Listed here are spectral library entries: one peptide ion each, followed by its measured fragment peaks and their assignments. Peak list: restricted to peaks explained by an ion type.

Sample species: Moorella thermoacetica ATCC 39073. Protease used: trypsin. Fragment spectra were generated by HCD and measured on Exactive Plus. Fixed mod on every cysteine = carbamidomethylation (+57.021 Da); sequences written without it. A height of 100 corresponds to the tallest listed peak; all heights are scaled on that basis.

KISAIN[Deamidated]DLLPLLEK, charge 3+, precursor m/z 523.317
129.1021	34	y1-H2O
130.0862	12	y1-NH3
147.1125	20	y1
157.1331	10	internal-AI-CO
183.1123	4	internal-IS-H2O
183.1489	21	internal-LP-CO
185.1277	5	internal-AI
199.1809	8	internal-LL-CO
201.1230	11	internal-IS
211.1436	35	internal-LP
215.1380	7	internal-LE-CO
227.1750	4	internal-LL
229.1178	5	internal-IN[Deamidated]
231.0604	9	internal-N[Deamidated]D
242.1859	5	b2
243.1331	5	internal-LE
258.1440	11	y2-H2O
276.1545	13	y2
300.1909	27	y5++
324.2273	16	internal-LLP
344.1434	8	internal-IN[Deamidated]D
389.2387	26	y3
400.2541	8	b4
453.2702	14	internal-PLLE
485.3463	6	a5
502.3230	10	y4
513.3384	13	b5
599.3746	100	y5
712.4559	16	y6
725.3807	8	b7-H2O
743.3920	36	b7
825.5398	4	y7
838.4644	5	b8-H2O
856.4741	25	b8
Conf.: 98%